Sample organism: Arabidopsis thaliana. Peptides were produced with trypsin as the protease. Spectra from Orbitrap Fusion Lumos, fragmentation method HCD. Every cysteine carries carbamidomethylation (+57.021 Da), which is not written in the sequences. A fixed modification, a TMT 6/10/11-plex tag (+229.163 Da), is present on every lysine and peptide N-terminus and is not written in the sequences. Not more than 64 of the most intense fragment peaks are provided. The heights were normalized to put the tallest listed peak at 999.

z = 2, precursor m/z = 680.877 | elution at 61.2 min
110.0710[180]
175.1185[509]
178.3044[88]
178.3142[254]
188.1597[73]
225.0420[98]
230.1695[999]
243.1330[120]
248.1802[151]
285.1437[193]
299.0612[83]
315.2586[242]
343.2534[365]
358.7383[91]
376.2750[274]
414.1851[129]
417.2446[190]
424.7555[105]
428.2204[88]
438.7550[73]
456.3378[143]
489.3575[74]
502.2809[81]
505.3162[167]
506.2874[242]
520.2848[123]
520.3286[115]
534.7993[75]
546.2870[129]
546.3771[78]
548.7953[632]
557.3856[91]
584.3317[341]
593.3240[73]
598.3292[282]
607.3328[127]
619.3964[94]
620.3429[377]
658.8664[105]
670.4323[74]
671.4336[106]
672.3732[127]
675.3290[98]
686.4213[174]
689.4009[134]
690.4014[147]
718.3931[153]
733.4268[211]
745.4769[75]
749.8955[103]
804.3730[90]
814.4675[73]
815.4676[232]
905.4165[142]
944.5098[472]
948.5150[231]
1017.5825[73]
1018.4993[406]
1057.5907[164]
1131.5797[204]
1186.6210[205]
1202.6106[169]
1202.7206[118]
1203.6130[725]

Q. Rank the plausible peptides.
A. ILTEEELER (fairly confident)

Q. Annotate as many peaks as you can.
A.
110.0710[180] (?)
175.1185[509] (y1)
178.3044[88] (?)
178.3142[254] (?)
188.1597[73] (?)
225.0420[98] (?)
230.1695[999] (tag ion)
243.1330[120] (?)
248.1802[151] (?)
285.1437[193] (?)
299.0612[83] (?)
315.2586[242] (a1)
343.2534[365] (b1)
358.7383[91] (?)
376.2750[274] (?)
414.1851[129] (?)
417.2446[190] (y3)
424.7555[105] (?)
428.2204[88] (?)
438.7550[73] (?)
456.3378[143] (b2)
489.3575[74] (?)
502.2809[81] (?)
505.3162[167] (?)
506.2874[242] (?)
520.2848[123] (?)
520.3286[115] (?)
534.7993[75] (?)
546.2870[129] (y4)
546.3771[78] (?)
548.7953[632] (?)
557.3856[91] (b3)
584.3317[341] (?)
593.3240[73] (?)
598.3292[282] (?)
607.3328[127] (?)
619.3964[94] (?)
620.3429[377] (?)
658.8664[105] (?)
670.4323[74] (?)
671.4336[106] (?)
672.3732[127] (precursor-NH3^2)
675.3290[98] (y5)
686.4213[174] (b4)
689.4009[134] (?)
690.4014[147] (?)
718.3931[153] (?)
733.4268[211] (?)
745.4769[75] (?)
749.8955[103] (?)
804.3730[90] (y6)
814.4675[73] (?)
815.4676[232] (b5)
905.4165[142] (y7)
944.5098[472] (b6)
948.5150[231] (?)
1017.5825[73] (?)
1018.4993[406] (y8)
1057.5907[164] (b7)
1131.5797[204] (?)
1186.6210[205] (?)
1202.6106[169] (?)
1202.7206[118] (?)
1203.6130[725] (?)

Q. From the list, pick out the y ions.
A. y1, y3, y4, y5, y6, y7 and y8.